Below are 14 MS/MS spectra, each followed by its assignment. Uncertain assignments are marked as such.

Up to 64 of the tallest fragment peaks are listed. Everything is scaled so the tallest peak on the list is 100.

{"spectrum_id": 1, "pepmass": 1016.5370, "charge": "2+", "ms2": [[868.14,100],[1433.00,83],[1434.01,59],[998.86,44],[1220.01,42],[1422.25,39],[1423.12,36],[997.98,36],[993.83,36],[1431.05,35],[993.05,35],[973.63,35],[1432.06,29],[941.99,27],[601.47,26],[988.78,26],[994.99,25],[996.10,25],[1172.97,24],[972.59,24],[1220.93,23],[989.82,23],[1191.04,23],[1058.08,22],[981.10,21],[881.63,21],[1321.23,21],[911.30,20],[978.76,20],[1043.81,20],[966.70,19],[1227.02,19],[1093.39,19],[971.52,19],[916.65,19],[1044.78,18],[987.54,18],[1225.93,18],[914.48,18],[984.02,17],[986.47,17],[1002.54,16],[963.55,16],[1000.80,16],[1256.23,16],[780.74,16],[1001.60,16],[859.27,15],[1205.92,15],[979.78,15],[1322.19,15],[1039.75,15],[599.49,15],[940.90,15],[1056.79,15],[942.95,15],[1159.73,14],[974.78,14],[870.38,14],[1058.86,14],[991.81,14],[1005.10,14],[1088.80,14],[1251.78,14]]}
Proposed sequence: no reliable match

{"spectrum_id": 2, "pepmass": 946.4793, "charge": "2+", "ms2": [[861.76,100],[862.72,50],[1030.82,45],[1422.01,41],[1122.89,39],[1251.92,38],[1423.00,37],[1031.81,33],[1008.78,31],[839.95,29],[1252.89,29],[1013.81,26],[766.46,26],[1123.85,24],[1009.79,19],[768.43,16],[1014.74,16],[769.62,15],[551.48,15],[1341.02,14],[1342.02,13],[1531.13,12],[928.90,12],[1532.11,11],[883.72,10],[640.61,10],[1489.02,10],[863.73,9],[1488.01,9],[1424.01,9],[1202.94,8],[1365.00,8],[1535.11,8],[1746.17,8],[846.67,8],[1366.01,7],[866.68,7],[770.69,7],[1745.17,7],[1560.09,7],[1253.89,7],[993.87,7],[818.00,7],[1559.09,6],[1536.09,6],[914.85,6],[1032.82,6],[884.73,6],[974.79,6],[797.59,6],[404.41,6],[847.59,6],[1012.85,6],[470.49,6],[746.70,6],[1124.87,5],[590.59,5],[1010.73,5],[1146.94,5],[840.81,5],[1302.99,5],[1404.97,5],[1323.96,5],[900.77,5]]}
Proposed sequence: GAEVIGLENFPNVM(+15.99)AWK isolated at M+1
Confidence: 0.95
Annotation:
| m/z | ion |
|---|---|
| 404.41 | y3 |
| 470.49 | b5 |
| 551.48 | y4 |
| 640.61 | b7 |
| 746.70 | y6-18 |
| 861.76 | y7 |
| 862.72 | y7 isotope |
| 866.68 | b9-17 |
| 883.72 | b9 |
| 884.73 | b9 isotope |
| 1008.78 | y8 |
| 1009.79 | y8 isotope |
| 1012.85 | b10-18 |
| 1013.81 | b10-17 |
| 1014.74 | b10-17 isotope |
| 1030.82 | b10 |
| 1031.81 | b10 isotope |
| 1122.89 | y9 |
| 1123.85 | y9 isotope |
| 1251.92 | y10 |
| 1252.89 | y10 isotope |
| 1323.96 | b13-17 |
| 1341.02 | b13 |
| 1342.02 | b13 isotope |
| 1365.00 | y11 |
| 1366.01 | y11 isotope |
| 1404.97 | y12-17 |
| 1422.01 | y12 |
| 1423.00 | y12 isotope |
| 1488.01 | b14 |
| 1489.02 | b14 isotope |
| 1531.13 | a15 |
| 1535.11 | y13 |
| 1536.09 | y13 isotope |
| 1559.09 | b15 |
| 1560.09 | b15 isotope |

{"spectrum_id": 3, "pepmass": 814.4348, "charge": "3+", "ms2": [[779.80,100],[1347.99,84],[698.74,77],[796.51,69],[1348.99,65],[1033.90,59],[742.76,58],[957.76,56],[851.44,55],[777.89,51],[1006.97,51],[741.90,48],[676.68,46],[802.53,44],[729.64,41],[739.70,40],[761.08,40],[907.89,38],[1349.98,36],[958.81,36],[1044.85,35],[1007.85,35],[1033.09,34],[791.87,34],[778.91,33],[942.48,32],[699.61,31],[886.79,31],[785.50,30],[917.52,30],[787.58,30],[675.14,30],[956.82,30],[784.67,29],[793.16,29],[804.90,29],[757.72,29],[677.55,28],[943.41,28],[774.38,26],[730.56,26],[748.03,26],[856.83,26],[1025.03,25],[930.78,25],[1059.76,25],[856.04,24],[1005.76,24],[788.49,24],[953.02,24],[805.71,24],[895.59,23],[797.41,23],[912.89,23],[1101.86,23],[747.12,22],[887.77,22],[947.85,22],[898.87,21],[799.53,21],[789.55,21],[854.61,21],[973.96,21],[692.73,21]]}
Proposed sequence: VLGADAVLFASPEYNYSITAPLK isolated at M+2
Confidence: 0.65
Alternative assignments: VLGADAVLFASPEYN(+0.98)YSITAPLK isolated at M+1 - 0.15; other - 0.20
A deamidated peptide is hard to tell from a heavier isotope of the unmodified one.
Annotation under the best match:
| m/z | ion |
|---|---|
| 698.74 | y12^2 |
| 729.64 | y7 |
| 739.70 | b8 |
| 777.89 | y14^2 |
| 856.04 | b16^2 |
| 886.79 | b9 |
| 887.77 | b9 isotope |
| 907.89 | y16^2 |
| 957.76 | b10 |
| 958.81 | b10 isotope |
| 1006.97 | b19^2 or y9 |
| 1044.85 | b11 |

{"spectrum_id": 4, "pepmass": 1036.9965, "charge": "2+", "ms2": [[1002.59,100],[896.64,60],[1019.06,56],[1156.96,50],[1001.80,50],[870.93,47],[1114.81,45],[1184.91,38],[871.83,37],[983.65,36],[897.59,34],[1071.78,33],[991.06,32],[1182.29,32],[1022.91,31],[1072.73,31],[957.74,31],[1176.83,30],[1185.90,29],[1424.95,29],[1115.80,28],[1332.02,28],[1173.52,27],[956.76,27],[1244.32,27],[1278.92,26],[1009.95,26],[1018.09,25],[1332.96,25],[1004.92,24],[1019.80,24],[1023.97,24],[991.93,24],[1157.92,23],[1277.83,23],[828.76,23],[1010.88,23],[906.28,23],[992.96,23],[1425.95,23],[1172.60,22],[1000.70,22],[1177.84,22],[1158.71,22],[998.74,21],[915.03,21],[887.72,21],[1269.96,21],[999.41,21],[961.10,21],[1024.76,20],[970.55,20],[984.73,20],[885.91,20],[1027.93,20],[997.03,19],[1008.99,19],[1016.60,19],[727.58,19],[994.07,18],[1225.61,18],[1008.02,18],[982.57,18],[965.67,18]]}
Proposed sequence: GQLYDYFLDQTGGFYGVK isolated at M+2
Confidence: 0.40
Alternative assignments: other - 0.60
Annotation:
| m/z | ion |
|---|---|
| 727.58 | y7 |
| 828.76 | y8 |
| 887.72 | b7 |
| 956.76 | y9 |
| 983.65 | b8-17 |
| 984.73 | b8-17 isotope |
| 1000.70 | b8 |
| 1071.78 | y10 |
| 1184.91 | y11 |
| 1185.90 | y11 isotope |
| 1332.02 | y12 |
| 1332.96 | y12 isotope |

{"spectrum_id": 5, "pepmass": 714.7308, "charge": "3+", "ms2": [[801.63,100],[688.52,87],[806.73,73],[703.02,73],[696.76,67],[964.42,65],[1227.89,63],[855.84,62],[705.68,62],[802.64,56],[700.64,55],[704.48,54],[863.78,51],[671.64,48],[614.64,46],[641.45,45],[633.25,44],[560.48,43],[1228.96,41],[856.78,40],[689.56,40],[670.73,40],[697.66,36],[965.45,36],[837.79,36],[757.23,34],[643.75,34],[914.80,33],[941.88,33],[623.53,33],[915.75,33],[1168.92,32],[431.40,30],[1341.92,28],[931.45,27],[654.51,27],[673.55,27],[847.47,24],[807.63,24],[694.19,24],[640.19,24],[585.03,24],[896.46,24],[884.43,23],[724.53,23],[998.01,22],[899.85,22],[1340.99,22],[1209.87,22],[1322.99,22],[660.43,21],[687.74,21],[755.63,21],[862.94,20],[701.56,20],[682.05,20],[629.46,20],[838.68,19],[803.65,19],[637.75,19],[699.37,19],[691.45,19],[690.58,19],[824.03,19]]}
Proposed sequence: LTVDSILLDEGAIIQEGLNK isolated at M+1
Confidence: 0.99
Source protein: Rieske domain-containing protein (SELMODRAFT_424962, D8SRJ9)
Annotation:
| m/z | ion |
|---|---|
| 431.40 | y4 |
| 560.48 | y5 |
| 614.64 | b12^2 |
| 629.46 | b6 |
| 688.52 | y6 |
| 689.56 | y6 isotope |
| 700.64 | y13^2 |
| 724.53 | b7-18 |
| 757.23 | y14^2 |
| 801.63 | y7 |
| 802.64 | y7 isotope |
| 914.80 | y17^2 or y8 |
| 964.42 | y18^2 |
| 1227.89 | b12 |
| 1228.96 | b12 isotope |
| 1340.99 | b13 |

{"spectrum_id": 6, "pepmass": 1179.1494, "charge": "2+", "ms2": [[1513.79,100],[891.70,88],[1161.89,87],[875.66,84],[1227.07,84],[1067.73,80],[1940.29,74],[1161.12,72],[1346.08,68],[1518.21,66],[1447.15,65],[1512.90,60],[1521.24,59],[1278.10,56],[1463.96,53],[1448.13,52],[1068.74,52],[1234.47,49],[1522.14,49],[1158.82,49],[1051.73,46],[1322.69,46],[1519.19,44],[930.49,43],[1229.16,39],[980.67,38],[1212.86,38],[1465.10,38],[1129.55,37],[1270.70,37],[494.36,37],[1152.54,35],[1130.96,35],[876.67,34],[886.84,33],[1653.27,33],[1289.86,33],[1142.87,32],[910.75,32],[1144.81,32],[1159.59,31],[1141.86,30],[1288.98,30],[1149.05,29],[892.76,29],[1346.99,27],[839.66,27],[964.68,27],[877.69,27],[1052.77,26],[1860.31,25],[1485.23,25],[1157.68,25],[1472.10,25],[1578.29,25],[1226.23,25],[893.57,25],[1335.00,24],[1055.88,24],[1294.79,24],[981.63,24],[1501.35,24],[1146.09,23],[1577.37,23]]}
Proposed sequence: VLVADPMLATGGTMIAAIEELIK isolated at M+1
Confidence: 0.75
Alternative assignments: other - 0.25
Annotation:
| m/z | ion |
|---|---|
| 839.66 | b8 |
| 886.84 | y8 |
| 910.75 | b9 |
| 930.49 | y18^2 |
| 1129.55 | y22^2 |
| 1130.96 | y10 |
| 1227.07 | b13 |
| 1288.98 | y12 |
| 1346.08 | y13 |
| 1346.99 | y13 isotope |
| 1447.15 | y14 |
| 1448.13 | y14 isotope |
| 1518.21 | y15 |
| 1519.19 | y15 isotope |

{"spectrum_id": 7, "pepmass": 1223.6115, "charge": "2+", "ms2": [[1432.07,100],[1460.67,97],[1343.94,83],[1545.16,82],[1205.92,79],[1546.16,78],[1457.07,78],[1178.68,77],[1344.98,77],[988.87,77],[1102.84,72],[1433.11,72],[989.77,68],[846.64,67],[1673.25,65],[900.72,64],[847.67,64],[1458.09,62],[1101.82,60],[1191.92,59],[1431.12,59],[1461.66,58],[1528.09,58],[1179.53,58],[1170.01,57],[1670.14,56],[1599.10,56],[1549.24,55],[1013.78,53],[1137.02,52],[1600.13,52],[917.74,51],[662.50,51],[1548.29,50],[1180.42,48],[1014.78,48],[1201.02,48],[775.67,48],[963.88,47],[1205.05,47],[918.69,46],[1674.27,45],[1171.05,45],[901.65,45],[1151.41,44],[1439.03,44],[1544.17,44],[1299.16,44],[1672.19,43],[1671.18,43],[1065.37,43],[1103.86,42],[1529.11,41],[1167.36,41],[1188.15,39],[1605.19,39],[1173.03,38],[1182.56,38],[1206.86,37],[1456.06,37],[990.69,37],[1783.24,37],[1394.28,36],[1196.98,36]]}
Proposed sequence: TAFEDAHQLSELLAAAIATGEER isolated at M+3
Confidence: 0.75
Alternative assignments: TAFEDAHQ(+0.98)LSELLAAAIATGEER isolated at M+2 - 0.05; other - 0.20
A deamidated peptide is hard to tell from a heavier isotope of the unmodified one.
Annotation under the best match:
| m/z | ion |
|---|---|
| 662.50 | y6 |
| 775.67 | y7 |
| 846.64 | y8 |
| 900.72 | b8 |
| 901.65 | b8 isotope |
| 917.74 | y9 |
| 988.87 | y10 |
| 1013.78 | b9 |
| 1101.82 | y11 |
| 1343.94 | y13 |
| 1344.98 | y13 isotope |
| 1431.12 | y14 |
| 1456.06 | b13 |
| 1544.17 | y15 |

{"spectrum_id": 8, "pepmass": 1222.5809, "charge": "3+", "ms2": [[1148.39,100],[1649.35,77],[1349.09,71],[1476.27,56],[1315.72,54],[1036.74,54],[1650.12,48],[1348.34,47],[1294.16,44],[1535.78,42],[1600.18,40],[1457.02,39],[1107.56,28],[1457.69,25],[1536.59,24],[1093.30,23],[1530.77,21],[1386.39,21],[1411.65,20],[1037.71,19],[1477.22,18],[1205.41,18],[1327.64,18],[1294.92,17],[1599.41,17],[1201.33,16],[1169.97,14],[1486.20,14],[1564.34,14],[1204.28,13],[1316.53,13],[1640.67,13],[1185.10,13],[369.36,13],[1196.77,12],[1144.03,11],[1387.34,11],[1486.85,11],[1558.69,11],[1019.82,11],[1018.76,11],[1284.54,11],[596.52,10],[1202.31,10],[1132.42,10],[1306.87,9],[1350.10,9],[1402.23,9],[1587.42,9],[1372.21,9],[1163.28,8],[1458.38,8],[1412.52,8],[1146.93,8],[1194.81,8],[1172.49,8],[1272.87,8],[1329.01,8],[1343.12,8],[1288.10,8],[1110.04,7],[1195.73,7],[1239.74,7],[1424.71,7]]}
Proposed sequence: QMSDAGVSFIPSN(+0.98)TFSYYDQVLDTTAMVGAVPPR
Confidence: 0.40
Alternative assignments: QMSDAGVSFIPSNTFSYYDQ(+0.98)VLDTTAMVGAVPPR - 0.15; other - 0.45
Annotation under the best match:
| m/z | ion |
|---|---|
| 369.36 | y3 |
| 596.52 | y6 |
| 1036.74 | b10 |
| 1037.71 | b10 isotope |
| 1169.97 | b21^2 |
| 1284.54 | b23^2 |
| 1306.87 | y24-18^2 |
| 1315.72 | y24^2 |
| 1327.64 | y13 |
| 1372.21 | y25^2 |
| 1411.65 | b26-18^2 |
| 1486.20 | b27^2 |
| 1535.78 | b28^2 |
| 1564.34 | b29^2 |
| 1600.18 | b30^2 |
| 1649.35 | b31^2 |

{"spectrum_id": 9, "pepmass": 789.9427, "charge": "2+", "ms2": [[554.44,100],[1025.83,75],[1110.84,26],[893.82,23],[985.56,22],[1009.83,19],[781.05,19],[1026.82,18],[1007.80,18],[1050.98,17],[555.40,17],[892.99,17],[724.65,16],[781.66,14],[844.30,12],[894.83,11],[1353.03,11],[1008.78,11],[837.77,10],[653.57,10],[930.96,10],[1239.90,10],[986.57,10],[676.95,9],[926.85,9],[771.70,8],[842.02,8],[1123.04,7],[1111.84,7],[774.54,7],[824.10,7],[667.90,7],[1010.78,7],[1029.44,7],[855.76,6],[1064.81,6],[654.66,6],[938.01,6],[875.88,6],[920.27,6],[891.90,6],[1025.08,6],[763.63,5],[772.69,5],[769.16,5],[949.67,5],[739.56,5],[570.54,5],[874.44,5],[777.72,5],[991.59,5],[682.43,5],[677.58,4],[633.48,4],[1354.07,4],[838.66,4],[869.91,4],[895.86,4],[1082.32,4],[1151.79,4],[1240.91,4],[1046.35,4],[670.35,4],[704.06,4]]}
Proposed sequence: LILETN(+0.98)GLAVPFYK
Confidence: 0.95
Source protein: Cupin type-1 domain-containing protein (SELMODRAFT_159799, D8SZZ4)
Annotation:
| m/z | ion |
|---|---|
| 554.44 | y4 |
| 555.40 | y4 isotope |
| 570.54 | b5 |
| 653.57 | y5 |
| 724.65 | y6 or b7-18 |
| 781.05 | precursor-18^2 |
| 837.77 | y7 |
| 855.76 | b8 |
| 926.85 | b9 |
| 1007.80 | b10-18 |
| 1009.83 | y9 |
| 1010.78 | y9 isotope |
| 1025.83 | b10 |
| 1026.82 | b10 isotope |
| 1110.84 | y10 |
| 1111.84 | y10 isotope |
| 1123.04 | b11 |
| 1239.90 | y11 |
| 1240.91 | y11 isotope |
| 1353.03 | y12 |
| 1354.07 | y12 isotope |

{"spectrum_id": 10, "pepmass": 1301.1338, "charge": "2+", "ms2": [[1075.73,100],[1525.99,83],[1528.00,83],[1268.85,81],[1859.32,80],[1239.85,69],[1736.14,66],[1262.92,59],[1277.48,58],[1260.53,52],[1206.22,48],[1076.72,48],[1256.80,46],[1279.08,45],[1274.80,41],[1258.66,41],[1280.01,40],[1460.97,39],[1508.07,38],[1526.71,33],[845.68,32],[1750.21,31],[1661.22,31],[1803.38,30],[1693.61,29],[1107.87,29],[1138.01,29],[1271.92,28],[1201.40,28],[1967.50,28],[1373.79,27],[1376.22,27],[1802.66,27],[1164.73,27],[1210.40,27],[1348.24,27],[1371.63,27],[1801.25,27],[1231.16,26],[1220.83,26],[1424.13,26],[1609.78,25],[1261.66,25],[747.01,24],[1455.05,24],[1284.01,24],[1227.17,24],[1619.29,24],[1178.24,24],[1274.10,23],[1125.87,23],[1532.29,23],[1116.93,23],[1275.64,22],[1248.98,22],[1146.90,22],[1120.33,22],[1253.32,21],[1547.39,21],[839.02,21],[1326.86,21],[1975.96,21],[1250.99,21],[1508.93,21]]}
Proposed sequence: TKETIGLGGPGNNTNAPLSGSGNNTTQ isolated at M+1
Confidence: 0.90
Source protein: Uncharacterized protein (SELMODRAFT_441449, D8RJM8)
Annotation:
| m/z | ion |
|---|---|
| 1075.73 | y11 |
| 1076.72 | y11 isotope |
| 1107.87 | b12-18 |
| 1125.87 | b12 |
| 1239.85 | b13 |
| 1455.05 | b15 |
| 1525.99 | b16 |
| 1736.14 | b18 |

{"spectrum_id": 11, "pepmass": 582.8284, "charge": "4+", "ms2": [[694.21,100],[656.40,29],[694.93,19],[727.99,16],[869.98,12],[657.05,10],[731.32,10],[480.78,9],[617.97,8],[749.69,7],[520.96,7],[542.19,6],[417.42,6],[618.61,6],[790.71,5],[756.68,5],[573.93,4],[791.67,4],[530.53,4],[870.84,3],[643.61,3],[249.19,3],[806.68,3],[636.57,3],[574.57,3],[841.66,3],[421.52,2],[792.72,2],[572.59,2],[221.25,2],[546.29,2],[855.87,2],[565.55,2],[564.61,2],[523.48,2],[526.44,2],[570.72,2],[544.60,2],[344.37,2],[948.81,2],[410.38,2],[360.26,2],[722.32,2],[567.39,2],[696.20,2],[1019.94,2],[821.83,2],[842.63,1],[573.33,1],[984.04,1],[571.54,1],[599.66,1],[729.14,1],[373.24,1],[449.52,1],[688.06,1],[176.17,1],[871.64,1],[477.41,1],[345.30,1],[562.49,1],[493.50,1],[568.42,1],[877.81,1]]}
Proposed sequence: FTIDIPSDIKDIKPGQDVVVK isolated at M+1
Confidence: 0.85
Alternative assignments: FTIDIPSDIKDIKPGQ(+0.98)DVVVK - 0.10
A deamidated peptide is hard to tell from a heavier isotope of the unmodified one.
Source protein: Aconitate hydratase (SELMODRAFT_132907, D8T624)
Annotation under the best match:
| m/z | ion |
|---|---|
| 221.25 | a2 |
| 249.19 | b2 |
| 480.78 | y13^3 |
| 656.40 | y18^3 |
| 694.21 | y19^3 |
| 694.93 | b19^3 |
| 727.99 | b20^3 |
| 841.66 | y8 |
| 842.63 | y8 isotope |
| 869.98 | y16^2 |

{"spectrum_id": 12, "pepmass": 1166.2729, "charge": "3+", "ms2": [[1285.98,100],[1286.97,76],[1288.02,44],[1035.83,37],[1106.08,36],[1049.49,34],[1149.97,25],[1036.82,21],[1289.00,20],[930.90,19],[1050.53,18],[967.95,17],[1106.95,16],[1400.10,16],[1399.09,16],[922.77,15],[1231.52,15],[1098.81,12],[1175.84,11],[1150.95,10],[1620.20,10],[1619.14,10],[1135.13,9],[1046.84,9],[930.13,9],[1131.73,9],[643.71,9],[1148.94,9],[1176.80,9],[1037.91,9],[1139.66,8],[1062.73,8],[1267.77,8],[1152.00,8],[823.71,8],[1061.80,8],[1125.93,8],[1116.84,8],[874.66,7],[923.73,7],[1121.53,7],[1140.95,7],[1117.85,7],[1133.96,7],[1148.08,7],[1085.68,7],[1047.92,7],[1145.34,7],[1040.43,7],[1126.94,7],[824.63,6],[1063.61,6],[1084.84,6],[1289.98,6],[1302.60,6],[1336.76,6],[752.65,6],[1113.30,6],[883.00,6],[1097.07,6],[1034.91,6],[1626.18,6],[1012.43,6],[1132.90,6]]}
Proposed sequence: APDLGGQIAVIN(+0.98)PATEDTIGYIPAATADDVDLAVK isolated at M+1
Confidence: 0.45
Alternative assignments: APDLGGQIAVINPATEDTIGYIPAATADDVDLAVK isolated at M+2 - 0.40; other - 0.15
A deamidated peptide is hard to tell from a heavier isotope of the unmodified one.
Source protein: Aldehyde dehydrogenase domain-containing protein (SELMODRAFT_174224, D8RTU8)
Annotation under the best match:
| m/z | ion |
|---|---|
| 643.71 | y13^2 |
| 752.65 | b8 |
| 823.71 | b9 |
| 922.77 | b10 |
| 923.73 | b10 isotope |
| 930.90 | b19-18^2 |
| 1035.83 | b11 |
| 1036.82 | b11 isotope |
| 1046.84 | y10 |
| 1047.92 | y10 isotope |
| 1049.49 | b21^2 |
| 1106.08 | b22^2 |
| 1231.52 | y24^2 |
| 1285.98 | y13 |
| 1286.97 | y13 isotope |
| 1399.09 | y14 |
| 1400.10 | y14 isotope |
| 1619.14 | y16 |
| 1620.20 | y16 isotope |
| 1626.18 | b33^2 |

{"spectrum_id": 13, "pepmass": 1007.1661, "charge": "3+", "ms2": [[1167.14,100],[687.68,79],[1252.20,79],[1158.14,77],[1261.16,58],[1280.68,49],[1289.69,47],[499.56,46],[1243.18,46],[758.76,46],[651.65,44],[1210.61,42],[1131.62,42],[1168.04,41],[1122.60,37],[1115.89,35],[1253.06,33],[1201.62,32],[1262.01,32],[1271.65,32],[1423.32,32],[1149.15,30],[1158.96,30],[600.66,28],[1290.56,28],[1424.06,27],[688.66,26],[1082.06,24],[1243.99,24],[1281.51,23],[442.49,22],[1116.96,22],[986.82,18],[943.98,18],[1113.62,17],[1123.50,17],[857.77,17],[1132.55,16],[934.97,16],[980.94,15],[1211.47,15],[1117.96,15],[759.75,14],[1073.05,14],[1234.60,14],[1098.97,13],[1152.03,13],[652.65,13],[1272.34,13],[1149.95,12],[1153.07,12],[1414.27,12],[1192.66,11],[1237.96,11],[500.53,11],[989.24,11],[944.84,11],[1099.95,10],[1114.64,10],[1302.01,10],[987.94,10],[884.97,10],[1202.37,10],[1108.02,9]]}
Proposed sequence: AVSSHGTIMTLSSWATSSVEEVASTGPGIR isolated at M+1
Confidence: 0.90
Source protein: (S)-2-hydroxy-acid oxidase (SELMODRAFT_266585, D8QNN2)
Annotation:
| m/z | ion |
|---|---|
| 442.49 | y4 |
| 499.56 | y5 |
| 500.53 | y5 isotope |
| 600.66 | y6 |
| 651.65 | y13^2 |
| 687.68 | y7 |
| 688.66 | y7 isotope |
| 758.76 | y8 |
| 759.75 | y8 isotope |
| 857.77 | y9 |
| 986.82 | y10 |
| 987.94 | y10 isotope |
| 1115.89 | y11 |
| 1116.96 | y11 isotope |
| 1302.01 | y13 |

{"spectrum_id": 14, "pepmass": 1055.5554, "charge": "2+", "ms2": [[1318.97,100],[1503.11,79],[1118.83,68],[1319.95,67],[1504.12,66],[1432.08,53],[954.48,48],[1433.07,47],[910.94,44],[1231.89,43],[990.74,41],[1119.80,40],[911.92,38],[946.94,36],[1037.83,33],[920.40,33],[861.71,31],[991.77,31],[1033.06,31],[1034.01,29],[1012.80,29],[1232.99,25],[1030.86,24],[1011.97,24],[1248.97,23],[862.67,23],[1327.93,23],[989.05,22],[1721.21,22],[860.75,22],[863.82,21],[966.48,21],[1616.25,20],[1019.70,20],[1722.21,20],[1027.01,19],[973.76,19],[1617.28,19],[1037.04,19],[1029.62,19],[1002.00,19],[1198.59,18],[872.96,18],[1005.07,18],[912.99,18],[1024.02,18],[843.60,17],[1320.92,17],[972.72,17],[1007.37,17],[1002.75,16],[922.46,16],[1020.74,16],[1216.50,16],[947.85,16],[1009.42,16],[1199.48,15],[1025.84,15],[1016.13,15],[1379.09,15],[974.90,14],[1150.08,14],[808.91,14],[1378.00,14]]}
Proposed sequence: TTYQIALSIKEEVEDLEK isolated at M+1
Confidence: 0.99
Annotation:
| m/z | ion |
|---|---|
| 808.91 | y14^2 |
| 860.75 | b8-18 |
| 861.71 | y7 |
| 872.96 | y15^2 |
| 954.48 | y16^2 |
| 972.72 | y8-18 |
| 990.74 | y8 |
| 1118.83 | y9 |
| 1231.89 | y10 |
| 1232.99 | y10 isotope |
| 1248.97 | b11 |
| 1318.97 | y11 |
| 1319.95 | y11 isotope |
| 1378.00 | b12 |
| 1379.09 | b12 isotope |
| 1432.08 | y12 |
| 1433.07 | y12 isotope |
| 1503.11 | y13 |
| 1504.12 | y13 isotope |
| 1616.25 | y14 |
| 1617.28 | y14 isotope |
| 1721.21 | b15 |
| 1722.21 | b15 isotope |

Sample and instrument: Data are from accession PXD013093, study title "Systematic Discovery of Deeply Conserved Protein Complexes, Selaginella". The biological material was derived from Selaginella moellendorffii. The enzyme used for digestion was trypsin. The data come from Orbitrap Fusion Lumos. Fragments were measured at unit resolution, so match them within 0.5 m/z.